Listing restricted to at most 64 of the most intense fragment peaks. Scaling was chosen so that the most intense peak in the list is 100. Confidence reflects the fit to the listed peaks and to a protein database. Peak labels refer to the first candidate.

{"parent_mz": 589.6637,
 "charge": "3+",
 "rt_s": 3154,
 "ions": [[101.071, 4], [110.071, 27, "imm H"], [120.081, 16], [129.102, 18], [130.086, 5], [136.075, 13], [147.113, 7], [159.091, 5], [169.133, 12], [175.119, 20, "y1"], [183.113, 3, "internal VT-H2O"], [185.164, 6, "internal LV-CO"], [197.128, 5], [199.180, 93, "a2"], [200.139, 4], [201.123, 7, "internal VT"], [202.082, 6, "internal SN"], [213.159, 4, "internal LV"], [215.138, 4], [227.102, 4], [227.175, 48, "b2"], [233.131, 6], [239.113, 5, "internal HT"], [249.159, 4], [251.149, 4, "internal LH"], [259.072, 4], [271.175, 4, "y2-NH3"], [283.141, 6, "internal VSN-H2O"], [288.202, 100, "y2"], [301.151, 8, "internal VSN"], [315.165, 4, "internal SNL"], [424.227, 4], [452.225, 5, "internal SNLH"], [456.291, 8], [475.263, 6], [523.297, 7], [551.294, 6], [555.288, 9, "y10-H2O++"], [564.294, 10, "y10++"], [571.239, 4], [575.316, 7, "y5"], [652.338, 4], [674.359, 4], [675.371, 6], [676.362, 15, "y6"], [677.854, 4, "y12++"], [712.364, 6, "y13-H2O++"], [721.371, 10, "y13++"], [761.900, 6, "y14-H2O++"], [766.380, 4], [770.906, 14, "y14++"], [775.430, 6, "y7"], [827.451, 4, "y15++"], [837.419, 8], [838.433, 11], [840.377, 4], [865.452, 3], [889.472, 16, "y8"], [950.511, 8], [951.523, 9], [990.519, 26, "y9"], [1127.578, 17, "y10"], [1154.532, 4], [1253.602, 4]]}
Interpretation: LLVSNLHTNVTTADIR
Confidence in the match: secure
Not ruled out: nothing close
Elemental formula: C76H131N23O25
Theoretical neutral mass: 1765.9686 Da
Precursor error: +0.4 ppm
Share of listed intensity explained: 70%
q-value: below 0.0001

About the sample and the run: Sample species: Drosophila melanogaster. Digestion of the proteins employed trypsin. Data were collected with HCD fragmentation on Q Exactive.